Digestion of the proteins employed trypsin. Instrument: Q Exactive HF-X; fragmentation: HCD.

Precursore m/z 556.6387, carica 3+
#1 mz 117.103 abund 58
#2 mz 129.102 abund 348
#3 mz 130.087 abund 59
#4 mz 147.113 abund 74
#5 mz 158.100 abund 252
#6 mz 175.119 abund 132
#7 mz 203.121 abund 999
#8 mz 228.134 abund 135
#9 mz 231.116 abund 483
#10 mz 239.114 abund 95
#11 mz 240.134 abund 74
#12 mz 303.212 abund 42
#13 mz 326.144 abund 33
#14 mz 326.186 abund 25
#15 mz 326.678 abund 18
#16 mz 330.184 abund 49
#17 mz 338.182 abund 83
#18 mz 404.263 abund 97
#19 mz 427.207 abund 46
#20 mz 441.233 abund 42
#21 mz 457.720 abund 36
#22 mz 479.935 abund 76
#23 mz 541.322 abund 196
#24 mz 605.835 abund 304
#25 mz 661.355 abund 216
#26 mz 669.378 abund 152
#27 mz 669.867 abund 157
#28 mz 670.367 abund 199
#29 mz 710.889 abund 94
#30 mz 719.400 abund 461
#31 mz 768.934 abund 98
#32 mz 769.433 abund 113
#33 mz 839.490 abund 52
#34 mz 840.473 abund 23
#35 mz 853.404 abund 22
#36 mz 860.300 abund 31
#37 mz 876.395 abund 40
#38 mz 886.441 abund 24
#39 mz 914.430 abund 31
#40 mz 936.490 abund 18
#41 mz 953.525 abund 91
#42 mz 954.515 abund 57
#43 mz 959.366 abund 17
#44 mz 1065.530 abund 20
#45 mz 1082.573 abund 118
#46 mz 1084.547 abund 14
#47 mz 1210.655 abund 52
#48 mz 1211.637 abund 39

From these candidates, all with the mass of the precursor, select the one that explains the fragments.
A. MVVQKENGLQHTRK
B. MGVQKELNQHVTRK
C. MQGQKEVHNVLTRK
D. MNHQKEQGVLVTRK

Best fit: A

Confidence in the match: 0.99
Explained peaks: y1-H2O = 129.102, y1-NH3 = 130.087, y1 = 147.113, a2 = 203.121, internal VQ = 228.134, b2 = 231.116, internal HT = 239.114, y2 = 303.212, y5-H2O^2 = 326.186, y5-NH3^2 = 326.678, b3 = 330.184, y3 = 404.263, y12^3 = 479.935, y4 = 541.322, y10^2 = 605.835, y11-NH3^2 = 661.355, y5 = 669.378, y11^2 = 669.867, y11^2 iso1 = 670.367, y12-NH3^2 = 710.889, y12^2 = 719.400, y13^2 = 768.934, y13^2 iso1 = 769.433, y7 = 839.490, b8 = 886.441, y8-NH3 = 936.490, y8 = 953.525, y9-NH3 = 1065.530, y9 = 1082.573, y10 = 1210.655